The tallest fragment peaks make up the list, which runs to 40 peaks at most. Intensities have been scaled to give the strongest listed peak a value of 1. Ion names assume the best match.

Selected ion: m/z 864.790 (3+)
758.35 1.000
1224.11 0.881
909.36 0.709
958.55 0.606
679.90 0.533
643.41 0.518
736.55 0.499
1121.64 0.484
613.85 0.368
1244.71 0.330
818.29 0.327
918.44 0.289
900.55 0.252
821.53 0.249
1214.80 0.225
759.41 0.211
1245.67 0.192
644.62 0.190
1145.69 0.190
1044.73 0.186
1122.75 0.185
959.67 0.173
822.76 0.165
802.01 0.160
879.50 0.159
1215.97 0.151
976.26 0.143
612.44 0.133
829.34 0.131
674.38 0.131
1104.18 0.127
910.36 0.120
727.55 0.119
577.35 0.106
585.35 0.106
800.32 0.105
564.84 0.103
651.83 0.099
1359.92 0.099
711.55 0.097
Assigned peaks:
643.41,y6
758.35,y7
958.55,y9
1121.64,y10
1244.71,b11
651.83,b12++
679.90,b13++
736.55,b14++
818.29,b15++
918.44,b17++
1224.11,b23++
727.55,b14-H2O++
1214.80,b23-H2O++
1145.69,b10 or y22-H2O++
759.41,y7 isotope
959.67,y9 isotope
1122.75,y10 isotope
1245.67,b11 isotope
Ranked matches:
#1 K[Carbamyl]LSTNENTLTVGGLYTVDPQTAVK (long shot)
#2 [Carbamyl]-KLSTNENTLTVGGLYTVDPQTAVK (long shot)
Measured neutral mass: 2591.348 Da

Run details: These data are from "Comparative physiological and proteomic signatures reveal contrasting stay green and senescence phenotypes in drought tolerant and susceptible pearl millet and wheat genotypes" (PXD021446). Organisms in this study: Triticum aestivum and [Pennisetum] glaucum subsp. monodii. The sample: extract: total protein, SDS-PAGE pre-fractionated, in-gel tryptic digest. Digestion protease: trypsin. How were the spectra acquired? On LTQ Orbitrap Elite, using CID. The fragment scans are low resolution (about ±0.5 m/z).